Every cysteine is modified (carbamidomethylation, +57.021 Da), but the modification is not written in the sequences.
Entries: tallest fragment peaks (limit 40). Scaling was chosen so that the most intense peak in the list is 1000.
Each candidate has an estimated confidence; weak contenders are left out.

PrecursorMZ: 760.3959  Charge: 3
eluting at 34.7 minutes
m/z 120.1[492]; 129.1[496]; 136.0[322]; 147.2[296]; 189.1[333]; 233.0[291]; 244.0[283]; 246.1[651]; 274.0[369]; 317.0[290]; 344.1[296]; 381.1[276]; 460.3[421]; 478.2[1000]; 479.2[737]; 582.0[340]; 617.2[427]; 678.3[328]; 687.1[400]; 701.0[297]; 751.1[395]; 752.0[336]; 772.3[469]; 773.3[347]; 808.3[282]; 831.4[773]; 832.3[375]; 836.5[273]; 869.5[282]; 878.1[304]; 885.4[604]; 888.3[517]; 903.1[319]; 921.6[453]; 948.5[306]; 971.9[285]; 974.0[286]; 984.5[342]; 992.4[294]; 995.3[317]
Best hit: TSSNDICEIFQVLGIEAVRK (confidence 90%)
Mods: only the fixed ones | Calculated monoisotopic mass: 2278.1627 Da | Bond coverage: 9 of 19
Labelled peaks:
m/z 120.1[492] = imm. F; 129.1[496] = unknown; 136.0[322] = unknown; 147.2[296] = y1; 189.1[333] = b2; 233.0[291] = unknown; 244.0[283] = unknown; 246.1[651] = unknown; 274.0[369] = unknown; 317.0[290] = unknown; 344.1[296] = unknown; 381.1[276] = unknown; 460.3[421] = unknown; 478.2[1000] = unknown; 479.2[737] = unknown; 582.0[340] = unknown; 617.2[427] = unknown; 678.3[328] = unknown; 687.1[400] = y12(2+); 701.0[297] = unknown; 751.1[395] = y13(2+); 752.0[336] = unknown; 772.3[469] = y7; 773.3[347] = unknown; 808.3[282] = unknown; 831.4[773] = y14(2+); 832.3[375] = unknown; 836.5[273] = unknown; 869.5[282] = unknown; 878.1[304] = unknown; 885.4[604] = y8; 888.3[517] = y15(2+); 903.1[319] = unknown; 921.6[453] = unknown; 948.5[306] = unknown; 971.9[285] = unknown; 974.0[286] = unknown; 984.5[342] = y9; 992.4[294] = a9; 995.3[317] = unknown

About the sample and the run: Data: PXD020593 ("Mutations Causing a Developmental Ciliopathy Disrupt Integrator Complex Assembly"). Organisms in this study: Drosophila melanogaster and Homo sapiens. The digesting enzyme was trypsin. Data were collected on Orbitrap Fusion. Low-resolution MS/MS; allow 0.5 m/z on fragment masses.